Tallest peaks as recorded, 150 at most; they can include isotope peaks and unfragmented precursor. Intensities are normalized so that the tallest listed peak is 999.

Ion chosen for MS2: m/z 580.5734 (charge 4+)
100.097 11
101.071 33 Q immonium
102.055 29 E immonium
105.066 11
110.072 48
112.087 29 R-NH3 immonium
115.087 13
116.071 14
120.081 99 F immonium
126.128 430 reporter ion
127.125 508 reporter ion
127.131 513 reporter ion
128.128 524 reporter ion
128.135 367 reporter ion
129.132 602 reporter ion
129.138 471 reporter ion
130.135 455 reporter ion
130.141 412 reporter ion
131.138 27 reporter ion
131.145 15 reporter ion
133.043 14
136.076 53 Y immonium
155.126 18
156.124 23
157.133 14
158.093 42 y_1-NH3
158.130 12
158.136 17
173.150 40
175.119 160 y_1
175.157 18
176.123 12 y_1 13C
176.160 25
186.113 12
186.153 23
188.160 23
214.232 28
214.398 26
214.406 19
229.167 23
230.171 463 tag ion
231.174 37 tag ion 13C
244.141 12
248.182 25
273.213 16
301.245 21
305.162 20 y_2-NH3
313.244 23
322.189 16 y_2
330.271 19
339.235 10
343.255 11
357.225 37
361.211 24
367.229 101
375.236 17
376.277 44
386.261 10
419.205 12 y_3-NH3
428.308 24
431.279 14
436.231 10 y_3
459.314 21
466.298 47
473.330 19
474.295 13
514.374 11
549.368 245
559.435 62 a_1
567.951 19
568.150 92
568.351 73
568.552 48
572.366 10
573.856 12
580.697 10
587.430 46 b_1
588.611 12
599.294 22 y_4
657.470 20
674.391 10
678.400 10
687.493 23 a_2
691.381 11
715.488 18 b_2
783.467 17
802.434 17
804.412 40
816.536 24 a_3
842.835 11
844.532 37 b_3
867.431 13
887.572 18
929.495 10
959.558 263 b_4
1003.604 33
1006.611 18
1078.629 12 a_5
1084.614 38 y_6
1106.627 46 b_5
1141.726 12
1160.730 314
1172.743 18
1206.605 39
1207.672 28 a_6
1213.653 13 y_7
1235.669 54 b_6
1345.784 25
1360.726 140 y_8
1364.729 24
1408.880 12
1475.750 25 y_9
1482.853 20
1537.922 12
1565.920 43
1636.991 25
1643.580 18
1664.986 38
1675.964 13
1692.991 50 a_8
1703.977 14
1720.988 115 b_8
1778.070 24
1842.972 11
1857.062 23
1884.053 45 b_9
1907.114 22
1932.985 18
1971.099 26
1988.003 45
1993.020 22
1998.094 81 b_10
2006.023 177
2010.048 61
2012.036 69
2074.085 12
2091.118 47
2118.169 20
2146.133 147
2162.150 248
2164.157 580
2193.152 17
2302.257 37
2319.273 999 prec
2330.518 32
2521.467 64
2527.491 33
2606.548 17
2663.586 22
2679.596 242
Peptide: [TMT6plex]-K[TMT6plex]QEDFEQK[TMT6plex]YNFR
Conf.: very high, 99%
Calculated monoisotopic mass: 2318.2628 Da; Precursor error: +0.7 ppm; Share of listed intensity explained: 63%; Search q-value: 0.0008; From protein: Protein KRI1 homolog (KRI1, Q8N9T8); Position in protein: 290-301; Taxon: Homo sapiens; Measured neutral mass: 2318.264 Da; Residues the ladder does not order: Q7-K8

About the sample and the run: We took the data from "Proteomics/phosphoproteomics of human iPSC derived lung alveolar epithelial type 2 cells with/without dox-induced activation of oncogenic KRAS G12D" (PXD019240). The sample derives from Homo sapiens. Conditions of this sample: strain: iPSC line with NKX2-1 GFP and SFTPC tdTomato reporters; material: iPSC-derived alveolar epithelial type 2 cells; genotype: doxycycline-inducible KRAS G12D in AAVS1; extract: whole proteome; tmt mix: doxycycline vs vehicle. Proteins were subjected to digestion with trypsin. The instrument in this experiment was Q Exactive HF-X. Multiply charged fragments may be listed at their singly charged m/z, since the data were charge-deconvoluted.